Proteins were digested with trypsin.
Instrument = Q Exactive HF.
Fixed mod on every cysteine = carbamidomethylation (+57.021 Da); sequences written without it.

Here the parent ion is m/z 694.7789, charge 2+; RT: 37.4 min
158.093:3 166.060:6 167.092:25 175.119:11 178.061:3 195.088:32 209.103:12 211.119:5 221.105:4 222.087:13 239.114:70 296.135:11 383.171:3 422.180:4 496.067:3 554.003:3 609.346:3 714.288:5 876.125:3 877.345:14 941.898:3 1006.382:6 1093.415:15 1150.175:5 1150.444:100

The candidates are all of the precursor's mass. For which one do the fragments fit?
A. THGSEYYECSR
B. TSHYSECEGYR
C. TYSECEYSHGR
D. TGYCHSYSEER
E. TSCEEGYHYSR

A fits best.

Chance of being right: 99%
Peak annotations: 158.09 y(1)-NH3; 167.09 internal-HG-CO; 175.12 y(1); 195.09 internal-HG; 211.12 a(2); 221.11 b(2)-H2O; 239.11 b(2); 296.14 b(3); 383.17 b(4); 422.18 y(3); 714.29 y(5); 877.35 y(6); 1006.38 y(7); 1093.42 y(8); 1150.44 y(9)